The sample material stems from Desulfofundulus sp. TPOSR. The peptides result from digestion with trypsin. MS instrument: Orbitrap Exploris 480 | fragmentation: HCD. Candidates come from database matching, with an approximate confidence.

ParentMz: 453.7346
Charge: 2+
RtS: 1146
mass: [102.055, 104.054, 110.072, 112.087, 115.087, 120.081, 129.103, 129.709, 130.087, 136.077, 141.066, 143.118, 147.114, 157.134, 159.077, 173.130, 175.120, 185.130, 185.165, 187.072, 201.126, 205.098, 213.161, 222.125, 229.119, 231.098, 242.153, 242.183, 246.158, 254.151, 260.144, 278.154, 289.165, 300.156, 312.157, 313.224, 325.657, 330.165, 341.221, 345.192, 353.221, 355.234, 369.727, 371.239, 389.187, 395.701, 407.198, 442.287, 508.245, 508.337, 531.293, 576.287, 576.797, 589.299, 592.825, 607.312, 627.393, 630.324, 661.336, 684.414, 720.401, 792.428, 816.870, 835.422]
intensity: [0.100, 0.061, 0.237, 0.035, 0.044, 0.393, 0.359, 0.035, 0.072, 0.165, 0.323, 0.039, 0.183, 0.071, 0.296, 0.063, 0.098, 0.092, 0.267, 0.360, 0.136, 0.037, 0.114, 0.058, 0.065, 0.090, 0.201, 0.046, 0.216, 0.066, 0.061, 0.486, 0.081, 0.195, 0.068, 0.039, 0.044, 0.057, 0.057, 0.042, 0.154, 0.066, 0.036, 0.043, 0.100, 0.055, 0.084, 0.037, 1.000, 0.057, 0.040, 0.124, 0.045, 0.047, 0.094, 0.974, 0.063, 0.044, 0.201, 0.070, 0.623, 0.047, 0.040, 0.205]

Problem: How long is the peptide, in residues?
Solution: 8 residues in total.

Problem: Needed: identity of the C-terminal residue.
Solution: Residue: lysine (K).

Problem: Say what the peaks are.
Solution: 508.245: y(4); 607.312: y(5); 720.401: y(6); 278.154: y(2); 187.072: b(2); 129.103: y(1)-H2O; 159.077: a(2); 185.165: internal LV-CO; 835.422: y(7); 300.156: b(3); 147.114: y(1); 201.126: internal VT; 213.161: internal LV; 389.187: y(3)-H2O; 102.055: imm. E; 231.098: internal TE; 407.198: y(3); 130.087: y(1)-NH3; 312.157: internal VTE-H2O; 229.119: internal DL; 173.130: internal VT-CO; 260.144: y(2)-H2O; 104.054: imm. M; 330.165: internal VTE; 589.299: y(5)-H2O

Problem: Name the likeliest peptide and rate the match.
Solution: ADLVTEMK
P(correct): 99%
Other candidates: none found